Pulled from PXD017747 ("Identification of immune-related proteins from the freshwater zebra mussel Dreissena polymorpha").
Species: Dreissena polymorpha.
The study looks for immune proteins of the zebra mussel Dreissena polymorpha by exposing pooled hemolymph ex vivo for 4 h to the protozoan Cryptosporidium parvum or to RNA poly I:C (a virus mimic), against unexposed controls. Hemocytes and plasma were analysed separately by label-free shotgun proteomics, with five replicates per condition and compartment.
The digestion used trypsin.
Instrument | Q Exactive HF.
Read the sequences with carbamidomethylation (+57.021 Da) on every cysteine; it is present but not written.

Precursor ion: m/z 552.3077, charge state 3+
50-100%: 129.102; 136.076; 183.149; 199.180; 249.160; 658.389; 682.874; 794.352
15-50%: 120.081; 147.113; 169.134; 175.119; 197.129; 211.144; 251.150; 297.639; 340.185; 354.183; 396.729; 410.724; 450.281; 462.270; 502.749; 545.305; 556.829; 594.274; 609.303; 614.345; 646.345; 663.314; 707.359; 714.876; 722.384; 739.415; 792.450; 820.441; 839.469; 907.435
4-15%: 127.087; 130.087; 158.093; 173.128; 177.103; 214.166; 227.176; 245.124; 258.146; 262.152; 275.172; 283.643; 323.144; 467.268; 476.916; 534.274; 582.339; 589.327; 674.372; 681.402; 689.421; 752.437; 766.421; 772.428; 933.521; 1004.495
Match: ILHDRNAILM[+15.9949]SLSR 0.99
Formula: C70H123N23O21S
Taxon: Dreissena polymorpha
Precursor neutral mass: 1653.901 Da
Fragment matches:
| m/z | ion |
|---|---|
| 158.093 | y1-NH3 |
| 175.119 | y1 |
| 199.180 | a2 |
| 227.176 | b2 |
| 245.124 | y2-NH3 |
| 262.152 | y2 |
| 410.724 | b7^2+ |
| 462.270 | y4 |
| 467.268 | b8^2+ |
| 476.916 | y12^3+ |
| 545.305 | y5-CH4SO |
| 609.303 | y5 |
| 614.345 | y11-CH4SO^2+ |
| 646.345 | y11^2+ |
| 658.389 | y6-CH4SO |
| 682.874 | y12-CH4SO^2+ |
| 714.876 | y12^2+ |
| 722.384 | y6 |
| 792.450 | a7 |
| 820.441 | b7 |
| 933.521 | b8 |